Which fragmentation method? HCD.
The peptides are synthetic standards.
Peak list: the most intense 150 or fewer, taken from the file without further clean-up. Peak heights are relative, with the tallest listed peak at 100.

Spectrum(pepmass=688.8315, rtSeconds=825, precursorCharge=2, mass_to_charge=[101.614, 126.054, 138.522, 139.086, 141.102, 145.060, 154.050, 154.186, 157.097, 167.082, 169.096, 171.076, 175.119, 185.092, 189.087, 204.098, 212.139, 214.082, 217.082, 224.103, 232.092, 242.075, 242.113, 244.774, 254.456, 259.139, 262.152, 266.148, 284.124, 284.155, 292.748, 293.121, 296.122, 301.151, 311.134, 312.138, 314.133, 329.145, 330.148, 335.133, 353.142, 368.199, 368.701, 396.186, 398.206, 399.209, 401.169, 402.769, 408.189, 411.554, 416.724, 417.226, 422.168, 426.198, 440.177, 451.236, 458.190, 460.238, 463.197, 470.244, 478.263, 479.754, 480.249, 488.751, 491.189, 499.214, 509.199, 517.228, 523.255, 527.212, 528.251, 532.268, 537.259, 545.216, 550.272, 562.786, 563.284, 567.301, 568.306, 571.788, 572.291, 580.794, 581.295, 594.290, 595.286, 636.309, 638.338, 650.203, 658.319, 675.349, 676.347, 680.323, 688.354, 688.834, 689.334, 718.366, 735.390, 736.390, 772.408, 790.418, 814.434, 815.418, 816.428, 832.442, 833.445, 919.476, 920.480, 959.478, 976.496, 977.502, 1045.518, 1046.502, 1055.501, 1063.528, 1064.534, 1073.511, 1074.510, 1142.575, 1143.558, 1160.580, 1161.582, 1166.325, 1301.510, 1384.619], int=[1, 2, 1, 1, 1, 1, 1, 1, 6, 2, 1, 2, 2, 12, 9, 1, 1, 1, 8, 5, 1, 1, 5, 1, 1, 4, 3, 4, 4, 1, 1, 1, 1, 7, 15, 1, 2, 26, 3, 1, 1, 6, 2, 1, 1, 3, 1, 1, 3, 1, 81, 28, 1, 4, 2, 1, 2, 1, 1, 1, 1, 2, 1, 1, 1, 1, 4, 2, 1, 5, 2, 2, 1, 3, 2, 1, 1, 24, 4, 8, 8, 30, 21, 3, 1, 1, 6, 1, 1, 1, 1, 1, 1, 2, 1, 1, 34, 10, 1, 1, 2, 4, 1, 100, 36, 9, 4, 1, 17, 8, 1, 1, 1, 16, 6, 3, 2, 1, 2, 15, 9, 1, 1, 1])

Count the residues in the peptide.
A total of 14 residues.

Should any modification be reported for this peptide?
No modifications to list.

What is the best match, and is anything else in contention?
SEPSGSPPAPAHSR (confidence 99%)

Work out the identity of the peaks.
y1+ = 175.119, y2+ = 262.152, y3+ = 399.209, y4+ = 470.244, y5+ = 567.301, y6+ = 638.338, y7+ = 735.390, y7++ = 368.199, y8+ = 832.442, y8++ = 416.724, y9+ = 919.476, y9++ = 460.238, y10+ = 976.496, y10++ = 488.751, y11+ = 1063.528, y11++ = 532.268, y12+ = 1160.580, y12++ = 580.794, b2+ = 217.082, b3+ = 314.133, b4+ = 401.169, b5+ = 458.190, b6+ = 545.216, y5-NH3+ = 550.272, y7-NH3+ = 718.366, y8-H2O+ = 814.434, y8-NH3+ = 815.418, y9-H2O++ = 451.236, y10-NH3+ = 959.478, y11-H2O+ = 1045.518, y11-NH3+ = 1046.502, y12-H2O+ = 1142.575, y12-NH3+ = 1143.558, y12-H2O++ = 571.788, y13-H2O++ = 636.309, b3-H2O+ = 296.122, b5-H2O+ = 440.177, b6-H2O+ = 527.212, a2+ = 189.087, a6+ = 517.228, p-NH3++ = 680.323, p++ = 688.834, internal-PA-CO = 141.102, internal-SG = 145.060, internal-PS-CO = 157.097, internal-PS-H2O = 167.082, internal-PA = 169.096, internal-PS = 185.092, internal-SGS-H2O = 214.082, internal-PSG-H2O = 224.103, internal-SGS = 232.092, internal-PSG = 242.113, internal-PPA = 266.148, internal-PSGS = 329.145, internal-PSGSP = 426.198, internal-PSGSPP = 523.255, internal-PSGS isotope = 330.148, y7++ isotope = 368.701, y8++ isotope = 417.226, y5+ isotope = 568.306, y12-H2O++ isotope = 572.291, y12++ isotope = 581.295, p++ isotope = 689.334, y7+ isotope = 736.390, y8-NH3+ isotope = 816.428, y8+ isotope = 833.445, y9+ isotope = 920.480, y10+ isotope = 977.502, y11+ isotope = 1064.534, y12+ isotope = 1161.582

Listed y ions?
y1, y2, y3, y4, y5, y6, y7, y8, y9, y10, y11 and y12.